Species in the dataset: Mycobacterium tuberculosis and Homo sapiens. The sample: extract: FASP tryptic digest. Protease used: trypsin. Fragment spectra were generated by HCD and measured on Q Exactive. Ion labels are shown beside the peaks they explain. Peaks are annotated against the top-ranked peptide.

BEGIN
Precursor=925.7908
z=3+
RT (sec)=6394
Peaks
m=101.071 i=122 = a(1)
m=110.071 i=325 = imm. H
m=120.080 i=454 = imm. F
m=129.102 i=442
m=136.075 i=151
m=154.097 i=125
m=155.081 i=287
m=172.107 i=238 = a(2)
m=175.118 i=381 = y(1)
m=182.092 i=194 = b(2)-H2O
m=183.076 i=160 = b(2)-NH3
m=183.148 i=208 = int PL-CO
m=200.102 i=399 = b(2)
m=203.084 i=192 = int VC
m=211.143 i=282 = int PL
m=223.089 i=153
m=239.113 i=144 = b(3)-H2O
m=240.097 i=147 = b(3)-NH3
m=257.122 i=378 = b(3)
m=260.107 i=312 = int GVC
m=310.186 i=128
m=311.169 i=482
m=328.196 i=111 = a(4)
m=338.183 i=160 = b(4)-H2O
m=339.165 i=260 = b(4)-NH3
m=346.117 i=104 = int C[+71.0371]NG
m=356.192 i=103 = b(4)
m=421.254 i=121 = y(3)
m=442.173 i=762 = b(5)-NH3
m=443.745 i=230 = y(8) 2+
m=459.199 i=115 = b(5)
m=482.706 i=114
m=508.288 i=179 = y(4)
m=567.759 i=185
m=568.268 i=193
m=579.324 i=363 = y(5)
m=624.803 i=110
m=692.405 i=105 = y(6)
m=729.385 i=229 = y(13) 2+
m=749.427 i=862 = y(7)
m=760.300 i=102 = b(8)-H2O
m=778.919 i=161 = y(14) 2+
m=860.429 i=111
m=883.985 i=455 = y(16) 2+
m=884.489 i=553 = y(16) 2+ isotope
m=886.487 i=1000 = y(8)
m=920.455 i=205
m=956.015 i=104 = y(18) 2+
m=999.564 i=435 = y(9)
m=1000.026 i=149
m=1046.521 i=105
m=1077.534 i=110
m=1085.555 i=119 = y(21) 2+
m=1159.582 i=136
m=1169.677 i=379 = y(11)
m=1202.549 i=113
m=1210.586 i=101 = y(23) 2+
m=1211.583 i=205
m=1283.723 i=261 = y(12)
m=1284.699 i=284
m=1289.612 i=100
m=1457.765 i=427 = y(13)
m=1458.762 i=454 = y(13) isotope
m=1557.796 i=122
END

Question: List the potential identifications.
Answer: QAGVCFGDSGSPLVC[+71.0371]NGLIHGIASFVR
How sure: fairly confident

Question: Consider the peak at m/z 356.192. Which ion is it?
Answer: The ion observed at m/z 356.192 is b(4). It represents the first 4 residues (QAGV), charge 1+.

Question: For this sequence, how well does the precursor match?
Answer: Expected m/z 925.7950; deviation -4.6 ppm.

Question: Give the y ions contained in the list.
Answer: y1, y3, y4, y5, y6, y7, y8, y9, y11, y12, y13, y14, y16, y18, y21 and y23.

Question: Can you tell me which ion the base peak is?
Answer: m/z 886.487 is due to y(8), that is, the last 8 residues (HGIASFVR), charge 1+.